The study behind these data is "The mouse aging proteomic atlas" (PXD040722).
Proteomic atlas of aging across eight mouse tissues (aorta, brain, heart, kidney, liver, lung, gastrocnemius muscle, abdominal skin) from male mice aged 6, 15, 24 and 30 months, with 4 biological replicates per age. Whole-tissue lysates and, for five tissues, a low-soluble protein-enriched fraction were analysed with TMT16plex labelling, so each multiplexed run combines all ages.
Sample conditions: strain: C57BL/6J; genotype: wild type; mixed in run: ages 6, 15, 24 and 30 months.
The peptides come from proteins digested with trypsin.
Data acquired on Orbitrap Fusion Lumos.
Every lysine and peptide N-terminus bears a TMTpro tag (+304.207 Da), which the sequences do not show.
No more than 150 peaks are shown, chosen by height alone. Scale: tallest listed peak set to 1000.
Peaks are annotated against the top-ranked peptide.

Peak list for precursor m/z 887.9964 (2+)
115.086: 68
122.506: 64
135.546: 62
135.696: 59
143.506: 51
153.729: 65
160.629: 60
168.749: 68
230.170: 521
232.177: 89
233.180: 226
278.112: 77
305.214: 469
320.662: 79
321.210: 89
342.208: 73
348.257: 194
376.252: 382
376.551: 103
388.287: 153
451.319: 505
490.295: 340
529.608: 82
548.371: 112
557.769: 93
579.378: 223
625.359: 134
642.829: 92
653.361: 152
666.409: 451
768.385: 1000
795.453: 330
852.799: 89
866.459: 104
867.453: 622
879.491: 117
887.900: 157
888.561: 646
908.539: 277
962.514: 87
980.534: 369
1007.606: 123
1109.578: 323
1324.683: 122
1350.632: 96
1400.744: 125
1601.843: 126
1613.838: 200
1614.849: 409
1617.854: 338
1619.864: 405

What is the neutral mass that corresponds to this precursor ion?
1773.978 Da; that is (m/z − 1.00728) times 2.

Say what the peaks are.
278.112 -> int. NY; 305.214 -> tag ion; 348.257 -> a1; 376.252 -> b1; 451.319 -> y1; 490.295 -> b2; 579.378 -> y2; 625.359 -> a3; 653.361 -> b3; 666.409 -> y3; 768.385 -> b4; 795.453 -> y4; 867.453 -> b5; 908.539 -> y5; 980.534 -> b6; 1007.606 -> y6; 1109.578 -> b7

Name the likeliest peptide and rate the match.
ANYDVLESQK
Probability: 0.99

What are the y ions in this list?
y1, y2, y3, y4, y5 and y6.